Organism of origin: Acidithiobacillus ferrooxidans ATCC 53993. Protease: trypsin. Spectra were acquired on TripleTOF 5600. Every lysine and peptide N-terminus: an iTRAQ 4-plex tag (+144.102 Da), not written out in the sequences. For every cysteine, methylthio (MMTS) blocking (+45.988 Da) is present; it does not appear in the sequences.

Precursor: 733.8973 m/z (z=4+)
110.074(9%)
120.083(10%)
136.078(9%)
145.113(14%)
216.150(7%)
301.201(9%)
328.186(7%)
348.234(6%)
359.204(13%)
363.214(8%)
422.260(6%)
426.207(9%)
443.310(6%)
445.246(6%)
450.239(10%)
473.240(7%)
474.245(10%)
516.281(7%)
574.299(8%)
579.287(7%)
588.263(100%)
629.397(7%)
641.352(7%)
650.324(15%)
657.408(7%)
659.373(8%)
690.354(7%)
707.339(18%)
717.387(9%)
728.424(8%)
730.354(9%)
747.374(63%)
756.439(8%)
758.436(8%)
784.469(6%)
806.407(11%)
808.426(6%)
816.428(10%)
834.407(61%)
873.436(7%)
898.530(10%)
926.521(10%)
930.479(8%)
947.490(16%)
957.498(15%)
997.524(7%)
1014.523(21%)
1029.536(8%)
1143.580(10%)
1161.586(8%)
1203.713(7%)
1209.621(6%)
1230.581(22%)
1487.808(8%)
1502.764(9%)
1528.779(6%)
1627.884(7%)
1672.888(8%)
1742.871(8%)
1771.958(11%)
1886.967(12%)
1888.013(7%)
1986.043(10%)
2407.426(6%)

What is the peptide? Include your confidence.
* VDNDFVIVDVGLKSEGPIPAEQFR 99%

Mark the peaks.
{"immonium F": 120.083, "int IVD": 328.186, "b2": 359.204, "a3": 445.246, "y3": 450.239, "b3": 473.240, "y4": 579.287, "b4": 588.263, "y5": 650.324, "y6-NH3": 730.354, "y6": 747.374, "a6": 806.407, "y13(2+)": 808.426, "b6": 834.407, "b7-NH3": 930.479, "b7": 947.490, "y8": 957.498, "y9-NH3": 997.524, "y9": 1014.523, "b8-NH3": 1029.536, "y10": 1143.580, "b9": 1161.586, "y11": 1230.581, "y12": 1502.764, "y14": 1672.888, "y15": 1771.958, "y16": 1886.967, "y17": 1986.043}

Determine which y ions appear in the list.
y3, y4, y5, y6, y8, y9, y10, y11, y12, y13, y14, y15, y16 and y17.

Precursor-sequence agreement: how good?
Error +0.5 ppm vs. calculated m/z 733.8969.

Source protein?
30S ribosomal protein S1 (DN052_02460, A0A2W1K5E4), residues 40 to 63 (other genes whose proteins hold it: 1).

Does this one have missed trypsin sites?
Yes: after K13 (1 in all).